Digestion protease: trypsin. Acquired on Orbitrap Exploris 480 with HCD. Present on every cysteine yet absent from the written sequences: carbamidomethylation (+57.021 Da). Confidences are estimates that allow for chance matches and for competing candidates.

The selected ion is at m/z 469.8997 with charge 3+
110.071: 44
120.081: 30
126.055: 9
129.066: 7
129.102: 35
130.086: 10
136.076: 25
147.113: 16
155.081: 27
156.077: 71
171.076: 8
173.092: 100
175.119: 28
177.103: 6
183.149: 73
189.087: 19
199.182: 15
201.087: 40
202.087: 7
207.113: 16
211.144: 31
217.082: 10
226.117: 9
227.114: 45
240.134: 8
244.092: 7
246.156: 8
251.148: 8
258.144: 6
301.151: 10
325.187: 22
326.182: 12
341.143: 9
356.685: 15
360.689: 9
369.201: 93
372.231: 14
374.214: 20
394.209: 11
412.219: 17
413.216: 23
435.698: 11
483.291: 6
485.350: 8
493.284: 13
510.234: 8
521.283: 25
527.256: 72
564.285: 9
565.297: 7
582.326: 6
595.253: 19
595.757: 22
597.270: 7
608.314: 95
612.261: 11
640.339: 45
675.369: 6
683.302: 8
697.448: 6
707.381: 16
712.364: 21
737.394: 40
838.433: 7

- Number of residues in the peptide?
  Number of residues: 12.

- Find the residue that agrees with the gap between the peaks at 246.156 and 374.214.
  gap=128.058; residue=glutamine (Q); residue mass=128.059

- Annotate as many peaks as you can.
  - immonium F, 120.08
- y1, 175.12
- b2-H2O, 240.13
- y2, 246.16
- b2, 258.14
- y3, 374.21
- b8-NH3^2, 435.70
- y4, 521.28
- y5, 608.31
- b5-H2O, 612.26
- b6-H2O, 683.30
- y6, 707.38

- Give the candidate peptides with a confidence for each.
  EKEQDAVSFQAR, confident
Looks chimeric with: AEPLNSVAH, charge 2, m/z 469.24; its peaks: y1 156.08, b2 201.09, y2 227.11, y3 326.18, y4 413.22, y5 527.26, y6 640.34, y7 737.39